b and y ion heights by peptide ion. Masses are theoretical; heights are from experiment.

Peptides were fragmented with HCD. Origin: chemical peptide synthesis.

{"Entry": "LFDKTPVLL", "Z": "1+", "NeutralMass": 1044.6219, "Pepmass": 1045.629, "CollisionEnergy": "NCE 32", "Mz": [245.186,261.160,376.187,441.307,504.282,542.355,605.329,670.450,702.382,785.477,801.451,914.535,932.545], "h": [0.11,0.11,0.18,0.25,0.37,0.11,1.00,0.04,0.03,0.03,0.11,0.14,0.02], "assignment": ["y2","b2","b3","y4","b4","y5","b5","y6","b6","y7","b7","b8","y8"]}

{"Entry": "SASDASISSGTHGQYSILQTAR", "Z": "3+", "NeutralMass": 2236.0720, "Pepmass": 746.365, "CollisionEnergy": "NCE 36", "Mz": [159.076,175.119,246.108,246.156,347.204,361.135,475.262,588.346,637.336,687.860,701.430,716.371,759.887,788.462,803.403,859.945,903.461,938.979,951.526,996.493,1079.584,1136.606,1273.665,1374.712,1431.734,1605.798], "h": [0.80,0.39,0.15,0.11,0.15,0.24,0.23,0.22,0.39,0.13,0.11,0.08,0.15,0.39,0.38,0.17,0.26,0.12,0.39,0.08,0.36,1.00,0.20,0.07,0.09,0.10], "assignment": ["b2","y1","b3","y2","y3","b4","y4","y5","y11^2+","y12^2+","y6","y13^2+","y14^2+","y7","y15^2+","y16^2+","y17^2+","y18^2+","y8","y19^2+","y9","y10","y11","y12","y13","y15"]}

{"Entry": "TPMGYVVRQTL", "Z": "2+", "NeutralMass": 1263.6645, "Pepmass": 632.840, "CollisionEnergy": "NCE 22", "Mz": [132.102,199.108,233.150,361.208,387.170,517.309,533.789,550.233,567.292,582.316,616.378,649.301,715.446,748.370,878.509,904.471,935.531,1032.530,1066.571], "h": [0.07,0.22,0.25,0.09,0.19,0.27,0.42,0.30,0.88,1.00,0.45,0.24,0.40,0.15,0.29,0.11,0.65,0.14,0.40], "assignment": ["y1","b2","y2","y3","b4","y4","y9^2+","b5","b10^2+","y10^2+","y5","b6","y6","b7","y7","b8","y8","b9","y9"]}

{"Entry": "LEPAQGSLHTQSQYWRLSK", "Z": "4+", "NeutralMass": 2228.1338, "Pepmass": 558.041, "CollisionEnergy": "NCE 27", "Mz": [147.113,234.145,243.134,478.581,503.330,534.285,539.282,545.286,564.294,598.315,606.980,625.312,630.659,648.838,663.010,666.006,689.409,706.024,717.368,773.910,817.426,845.937,852.473,863.913,909.966,945.484,980.531,1067.563,1195.622,1296.670], "h": [0.02,0.01,0.21,0.01,0.01,0.01,0.01,0.01,0.06,0.01,0.05,0.01,0.07,0.04,1.00,0.01,0.02,0.01,0.03,0.02,0.02,0.14,0.01,0.01,0.14,0.13,0.01,0.01,0.01,0.01], "assignment": ["y1","y2","b2","y11^3+","y4","y8^2+","b5","y13^3+","y14^3+","y9^2+","y15^3+","b12^2+","y16^3+","y10^2+","y17^3+","b17^3+","y5","y18^3+","y11^2+","y12^2+","y13^2+","y14^2+","y6","b15^2+","y15^2+","y16^2+","y7","y8","y9","y10"]}

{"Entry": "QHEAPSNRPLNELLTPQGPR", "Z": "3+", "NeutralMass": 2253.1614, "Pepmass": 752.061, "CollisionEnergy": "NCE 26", "Mz": [175.119,266.125,395.167,466.204,554.305,655.352,768.436,846.463,894.989,930.508,995.029], "h": [0.02,0.13,0.09,0.03,0.10,0.09,0.10,0.03,1.00,0.39,0.74], "assignment": ["y1","b2","b3","b4","y5","y6","y7","y15^2+","y16^2+","y17^2+","y18^2+"]}

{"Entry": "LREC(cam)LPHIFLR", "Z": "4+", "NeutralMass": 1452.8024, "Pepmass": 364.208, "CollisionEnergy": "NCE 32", "Mz": [135.600,175.119,200.121,270.192,280.136,288.203,336.679,343.211,385.205,391.737,399.235,435.271,447.580,453.734,548.355,559.266,583.811,672.350,685.414,769.403,782.467,895.551,906.461], "h": [0.01,0.27,0.01,0.15,0.03,0.13,0.01,0.63,0.01,0.33,0.15,0.66,0.12,0.02,1.00,0.59,0.01,0.09,0.35,0.01,0.13,0.01,0.01], "assignment": ["b2^2+","y1","b3^2+","b2","b4^2+","y2","b5^2+","y5^2+","b6^2+","y6^2+","b3","y3","y10^3+","b7^2+","y4","b4","b9^2+","b5","y5","b6","y6","y7","b7"]}

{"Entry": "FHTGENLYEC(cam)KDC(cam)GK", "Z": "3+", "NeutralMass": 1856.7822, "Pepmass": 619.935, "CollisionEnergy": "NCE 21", "Mz": [204.134,285.135,364.165,384.162,386.182,530.215,607.287,643.779,736.811,747.820,767.317,787.335,799.373,896.360,1059.423], "h": [0.01,0.37,0.08,0.05,0.06,0.04,0.01,0.02,0.13,0.10,0.04,1.00,0.05,0.05,0.01], "assignment": ["y2","b2","y3","y6^2+","b3","y8^2+","y5","y10^2+","y12^2+","b12^2+","y6","y13^2+","b7","y7","y8"]}

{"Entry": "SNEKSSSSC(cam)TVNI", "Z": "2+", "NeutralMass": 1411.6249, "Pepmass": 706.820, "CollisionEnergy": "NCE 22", "Mz": [132.102,202.082,246.145,331.125,345.213,446.261,459.220,484.193,534.717,546.252,584.251,606.282,606.292,633.284,641.272,693.324,720.316,780.356,807.348,867.388,954.420,967.379,1068.426,1082.515,1167.495,1211.557,1281.538], "h": [0.02,0.06,1.00,0.06,0.10,0.07,0.05,0.01,0.12,0.04,0.21,0.09,0.09,0.15,0.55,0.07,0.09,0.04,0.09,0.02,0.04,0.13,0.17,0.05,0.82,0.03,0.03], "assignment": ["y1","b2","y2","b3","y3","y4","b4","b9^2+","b10^2+","b5","b11^2+","y11^2+","y5","b6","b12^2+","y6","b7","y7","b8","y8","y9","b9","b10","y10","b11","y11","b12"]}

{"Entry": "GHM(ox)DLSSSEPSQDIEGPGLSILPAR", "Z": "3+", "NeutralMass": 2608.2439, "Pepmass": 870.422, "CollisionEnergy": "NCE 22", "Mz": [175.119,195.088,246.156,342.123,343.209,456.293,457.150,462.287,490.798,529.216,555.319,569.377,570.234,572.732,611.861,636.762,656.409,657.266,669.375,694.275,733.404,744.298,750.817,769.493,815.339,825.446,831.330,843.849,889.968,892.376,920.886,923.567,933.484,960.373,977.000,977.428,980.589,1020.944,1077.486,1109.631,1134.028,1144.458,1222.715,1272.516,1337.742,1387.543,1500.627,1629.670,1649.886,1686.691], "h": [0.04,0.01,0.01,0.01,0.83,0.39,0.01,0.56,0.47,0.04,0.14,0.18,0.09,0.01,0.09,0.06,0.74,0.07,0.02,0.47,0.05,0.04,0.53,0.10,0.61,0.89,0.06,0.44,0.05,0.02,0.16,0.70,0.01,0.77,0.02,0.48,1.00,0.16,0.19,0.81,0.45,0.04,0.08,0.06,0.12,0.09,0.10,0.19,0.01,0.13], "assignment": ["y1","b2","y2","b3","y3","y4","b4","y9^2+","y10^2+","b10^2+","y11^2+","y5","b5","b11^2+","y12^2+","b12^2+","y6","b6","y13^2+","b13^2+","y14^2+","b7","b14^2+","y7","b15^2+","y16^2+","b8","b16^2+","y17^2+","b17^2+","b18^2+","y9","y18^2+","b9","y19^2+","b19^2+","y10","b20^2+","b21^2+","y11","b22^2+","b11","y12","b12","y13","b13","b14","b15","y16","b16"]}

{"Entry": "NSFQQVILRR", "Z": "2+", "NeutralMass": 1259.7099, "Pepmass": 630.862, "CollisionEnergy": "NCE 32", "Mz": [175.119,202.082,331.220,349.151,392.761,444.304,456.791,477.209,530.325,557.388,573.841,605.268,656.457,704.336,784.515,817.420,912.574,1059.642,1086.605], "h": [1.00,0.45,0.07,0.33,0.05,0.05,0.11,0.13,0.34,0.13,0.23,0.11,0.17,0.15,0.13,0.09,0.14,0.07,0.48], "assignment": ["y1","b2","y2","b3","y6^2+","y3","y7^2+","b4","y8^2+","y4","y9^2+","b5","y5","b6","y6","b7","y7","y8","b9"]}

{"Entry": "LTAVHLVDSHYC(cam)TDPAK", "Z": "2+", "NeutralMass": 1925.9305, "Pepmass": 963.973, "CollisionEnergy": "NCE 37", "Mz": [147.113,215.139,218.150,286.176,315.203,385.245,430.230,522.303,531.277,618.822,635.388,691.308,734.456,771.854,849.483,854.371,936.515,991.430,1078.462,1193.489,1292.558,1405.642,1542.701,1612.742], "h": [0.28,0.11,0.24,0.15,1.00,0.05,0.08,0.44,0.06,0.03,0.24,0.21,0.08,0.04,0.09,0.16,0.07,0.05,0.13,0.12,0.18,0.19,0.09,0.04], "assignment": ["y1","b2","y2","b3","y3","b4","y4","b5","y5","b11^2+","b6","y6","b7","y13^2+","b8","y7","b9","y8","y9","y10","y11","y12","y13","b14"]}

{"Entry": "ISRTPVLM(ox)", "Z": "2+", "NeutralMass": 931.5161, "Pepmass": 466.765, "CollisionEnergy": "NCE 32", "Mz": [166.053,201.123,278.166,279.137,327.700,357.224,458.272,475.258,555.325,654.393,732.407,767.477,819.439], "h": [1.00,0.01,0.10,0.39,0.01,0.08,0.08,0.02,0.02,0.74,0.03,0.43,0.13], "assignment": ["y1","b2","b5^2+","y2","b6^2+","b3","b4","y4","b5","b6","y6","b7","y7"]}

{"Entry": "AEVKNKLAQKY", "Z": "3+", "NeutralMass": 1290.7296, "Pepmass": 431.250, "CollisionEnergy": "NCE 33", "Mz": [182.081,201.087,255.140,300.155,310.176,311.682,392.240,427.758,428.250,432.751,438.235,496.798,509.272,542.293,546.332,555.835,610.854,622.356,670.388,750.451,783.472,854.509,864.494,992.589], "h": [0.35,1.00,0.02,0.06,0.74,0.05,0.13,0.03,0.04,0.15,0.13,0.53,0.66,0.12,0.61,0.07,0.16,0.25,0.14,0.10,0.09,0.04,0.32,0.07], "assignment": ["y1","b2","y4^2+","b3","y2","y5^2+","b7^2+","b8^2+","b4","y7^2+","y3","y8^2+","y4","b5","y9^2+","b10^2+","y10^2+","y5","b6","y6","b7","b8","y7","y8"]}

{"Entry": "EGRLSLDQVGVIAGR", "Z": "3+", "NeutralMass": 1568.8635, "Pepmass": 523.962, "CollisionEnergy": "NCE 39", "Mz": [175.119,208.634,232.140,303.178,343.172,400.243,416.262,456.257,543.289,572.352,656.373,671.420,771.400,899.458,1055.548], "h": [0.76,0.02,0.10,0.26,0.05,0.02,0.40,0.03,0.06,1.00,0.08,0.14,0.43,0.20,0.04], "assignment": ["y1","y4^2+","y2","y3","b3","y8^2+","y4","b4","b5","y6","b6","y7","b7","b8","b10"]}